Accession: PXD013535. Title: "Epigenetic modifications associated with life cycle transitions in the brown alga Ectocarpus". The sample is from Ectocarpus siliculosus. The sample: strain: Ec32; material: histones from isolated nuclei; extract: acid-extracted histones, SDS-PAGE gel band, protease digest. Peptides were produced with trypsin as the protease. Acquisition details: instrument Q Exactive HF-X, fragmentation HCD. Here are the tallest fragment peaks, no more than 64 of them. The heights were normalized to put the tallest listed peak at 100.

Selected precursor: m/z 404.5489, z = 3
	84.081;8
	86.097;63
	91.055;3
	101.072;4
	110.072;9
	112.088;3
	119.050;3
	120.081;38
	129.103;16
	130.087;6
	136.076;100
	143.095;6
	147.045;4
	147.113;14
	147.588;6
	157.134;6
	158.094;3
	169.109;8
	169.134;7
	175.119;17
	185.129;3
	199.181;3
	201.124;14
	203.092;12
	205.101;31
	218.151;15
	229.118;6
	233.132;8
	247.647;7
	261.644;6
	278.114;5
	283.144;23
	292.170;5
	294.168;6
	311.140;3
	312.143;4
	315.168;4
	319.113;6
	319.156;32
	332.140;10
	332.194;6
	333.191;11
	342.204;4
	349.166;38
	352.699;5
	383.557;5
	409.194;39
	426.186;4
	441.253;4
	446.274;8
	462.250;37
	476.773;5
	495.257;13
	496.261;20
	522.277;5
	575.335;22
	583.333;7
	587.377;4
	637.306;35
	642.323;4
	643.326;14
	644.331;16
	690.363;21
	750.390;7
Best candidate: RHDLDLIC[Propionamide]R [90%]
Mods: propionamide on C8
Calculated monoisotopic mass: 1210.6241 Da
Precursor error: +0.7 ppm
Explained intensity: 48%
Bonds covered: 7 of 8
Neutral mass: 1210.625 Da
Fragment annotation:
y1 175.119
y2 349.166
y3 462.250
y4 575.335
y5 690.363
b2 294.168
b2^2+ 147.588
b3 409.194
b3^2+ 205.101
b4 522.277
b4^2+ 261.644
b5 637.306
b5^2+ 319.156
b6 750.390
y1-NH3 158.094
y2-NH3 332.140
DL-CO internal 201.124
DL internal 229.118
LDL internal 342.204
L/I immonium 86.097
H immonium 110.072
R-NH3 immonium 112.088